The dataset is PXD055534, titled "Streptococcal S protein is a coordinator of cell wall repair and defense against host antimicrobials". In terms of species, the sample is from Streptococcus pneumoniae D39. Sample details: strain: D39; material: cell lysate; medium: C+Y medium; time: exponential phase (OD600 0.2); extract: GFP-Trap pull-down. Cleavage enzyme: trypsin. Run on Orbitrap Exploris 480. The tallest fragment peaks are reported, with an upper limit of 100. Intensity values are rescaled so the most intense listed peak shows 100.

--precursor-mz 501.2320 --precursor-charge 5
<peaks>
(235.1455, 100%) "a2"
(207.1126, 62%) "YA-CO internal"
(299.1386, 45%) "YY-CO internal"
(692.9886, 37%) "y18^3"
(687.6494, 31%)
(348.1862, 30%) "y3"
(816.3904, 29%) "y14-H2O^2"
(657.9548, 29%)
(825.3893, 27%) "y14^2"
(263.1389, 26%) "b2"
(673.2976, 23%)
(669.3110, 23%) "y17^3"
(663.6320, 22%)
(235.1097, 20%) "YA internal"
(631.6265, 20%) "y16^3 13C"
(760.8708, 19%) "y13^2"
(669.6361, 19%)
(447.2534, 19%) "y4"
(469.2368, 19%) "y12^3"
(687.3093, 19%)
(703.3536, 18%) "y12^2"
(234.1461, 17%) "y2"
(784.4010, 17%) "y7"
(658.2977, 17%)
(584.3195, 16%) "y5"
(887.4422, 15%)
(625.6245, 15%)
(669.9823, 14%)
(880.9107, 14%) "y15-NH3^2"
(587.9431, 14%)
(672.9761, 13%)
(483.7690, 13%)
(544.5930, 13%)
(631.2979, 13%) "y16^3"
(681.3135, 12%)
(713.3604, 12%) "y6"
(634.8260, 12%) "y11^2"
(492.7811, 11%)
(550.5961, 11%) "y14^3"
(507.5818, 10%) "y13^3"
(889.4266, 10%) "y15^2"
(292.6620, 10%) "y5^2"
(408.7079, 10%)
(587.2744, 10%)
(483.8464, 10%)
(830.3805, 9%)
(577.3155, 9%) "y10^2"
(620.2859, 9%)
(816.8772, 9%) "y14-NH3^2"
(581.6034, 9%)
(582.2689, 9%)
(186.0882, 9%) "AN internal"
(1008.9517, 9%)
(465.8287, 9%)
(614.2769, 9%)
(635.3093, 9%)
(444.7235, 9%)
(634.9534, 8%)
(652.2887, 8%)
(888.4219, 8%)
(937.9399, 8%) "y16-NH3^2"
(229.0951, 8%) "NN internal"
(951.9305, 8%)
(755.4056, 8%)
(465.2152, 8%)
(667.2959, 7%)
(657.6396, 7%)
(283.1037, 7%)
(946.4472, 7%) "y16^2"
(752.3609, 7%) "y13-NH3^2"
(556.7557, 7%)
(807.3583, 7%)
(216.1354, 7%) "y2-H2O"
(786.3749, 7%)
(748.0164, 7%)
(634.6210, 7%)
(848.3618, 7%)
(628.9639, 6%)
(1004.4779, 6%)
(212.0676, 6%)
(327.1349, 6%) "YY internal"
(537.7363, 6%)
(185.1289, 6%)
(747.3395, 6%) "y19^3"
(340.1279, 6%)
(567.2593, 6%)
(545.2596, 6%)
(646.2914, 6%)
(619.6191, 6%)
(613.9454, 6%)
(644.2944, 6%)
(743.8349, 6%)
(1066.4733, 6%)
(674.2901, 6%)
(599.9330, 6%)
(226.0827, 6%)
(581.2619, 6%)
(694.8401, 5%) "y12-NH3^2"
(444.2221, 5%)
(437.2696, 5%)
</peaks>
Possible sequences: {"VYYANNQEDHDRNVAEHVNSK": "confident"}
PTMs: none
Elemental formula: C105H156N34O38
Bonds covered: 16 of 20
Species: Streptococcus pneumoniae
Precursor neutral mass: 2501.124 Da
Order not shown by the fragments: V1-Y2, R12-V14, S20-K21